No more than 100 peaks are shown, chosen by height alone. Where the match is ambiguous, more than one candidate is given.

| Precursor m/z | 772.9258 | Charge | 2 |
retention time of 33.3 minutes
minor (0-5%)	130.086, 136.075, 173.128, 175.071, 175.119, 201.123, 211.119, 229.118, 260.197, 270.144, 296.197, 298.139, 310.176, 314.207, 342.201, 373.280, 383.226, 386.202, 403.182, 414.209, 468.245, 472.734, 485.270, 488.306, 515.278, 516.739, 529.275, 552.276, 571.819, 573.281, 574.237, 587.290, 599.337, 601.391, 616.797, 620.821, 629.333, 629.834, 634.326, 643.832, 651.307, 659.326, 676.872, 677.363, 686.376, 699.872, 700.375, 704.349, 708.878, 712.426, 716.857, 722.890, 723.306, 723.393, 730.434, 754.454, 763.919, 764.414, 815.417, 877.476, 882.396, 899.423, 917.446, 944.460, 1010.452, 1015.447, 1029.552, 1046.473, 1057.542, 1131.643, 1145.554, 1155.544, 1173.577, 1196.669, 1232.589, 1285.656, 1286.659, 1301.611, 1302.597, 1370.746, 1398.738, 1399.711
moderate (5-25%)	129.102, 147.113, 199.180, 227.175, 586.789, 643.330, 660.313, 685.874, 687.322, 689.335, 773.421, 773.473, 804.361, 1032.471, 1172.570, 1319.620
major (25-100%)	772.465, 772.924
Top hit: ARADC(cam)IKEIDLLK
Match confidence: 99%
PTMs: carbamidomethylation on C5; Molecular formula: C66H117N19O21S; Precursor mass error: -1.4 ppm; Matched intensity: 43%; Bonds covered: 9 of 12; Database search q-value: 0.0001; Organism: Homo sapiens; Precursor neutral mass: 1543.837 Da; Stretches of unproven order: A1-D4
Assigned peaks: 129.10 = y(1)-H2O | 130.09 = y(1)-NH3 | 147.11 = y(1) | 211.12 = b(2)-NH3 | 260.20 = y(2) | 342.20 = internal IDL | 373.28 = y(3) | 414.21 = b(4) | 472.73 = b(8)²⁺ | 488.31 = y(4) | 529.28 = b(9)²⁺ | 574.24 = b(5) | 586.79 = b(10)²⁺ | 587.29 = b(10)²⁺ M+1 | 601.39 = y(5) | 634.33 = b(11)-H2O²⁺ | 643.33 = b(11)²⁺ | 643.83 = b(11)²⁺ M+1 | 659.33 = a(6) | 687.32 = b(6) | 699.87 = b(12)²⁺ | 700.38 = b(12)²⁺ M+1 | 712.43 = y(6)-H2O | 730.43 = y(6) | 763.92 = precursor-H2O²⁺ | 764.41 = precursor-NH3²⁺ | 772.92 = precursor²⁺ | 773.42 = precursor²⁺ M+1 | 815.42 = b(7) | 944.46 = b(8) | 1029.55 = a(9) | 1057.54 = b(9) | 1131.64 = y(9) | 1155.54 = b(10)-NH3 | 1172.57 = b(10) | 1173.58 = b(10) M+1 | 1285.66 = b(11) | 1286.66 = b(11) M+1 | 1370.75 = a(12) | 1398.74 = b(12)
Apparently also in the isolation window: LLSSLDIDHNQYK/2 at m/z 773.40, with 227.18 = b(2) | 310.18 = y(2) | 314.21 = b(3) | 552.28 = y(4) | 689.34 = y(5) | 804.36 = y(6) | 917.45 = y(7) | 1032.47 = y(8) | 1145.55 = y(9) | 1232.59 = y(10) | 1319.62 = y(11)

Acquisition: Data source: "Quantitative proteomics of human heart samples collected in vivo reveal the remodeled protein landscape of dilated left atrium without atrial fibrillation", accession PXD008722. Sample from Homo sapiens. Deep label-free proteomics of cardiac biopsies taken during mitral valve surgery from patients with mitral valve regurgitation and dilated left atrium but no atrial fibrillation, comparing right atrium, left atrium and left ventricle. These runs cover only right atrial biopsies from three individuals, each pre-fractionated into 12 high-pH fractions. Sample details: material: right atrium biopsy; clinical group: mitral valve regurgitation; fraction: 2. Peptides were produced with trypsin as the protease. Spectra were recorded on Q Exactive using HCD fragmentation.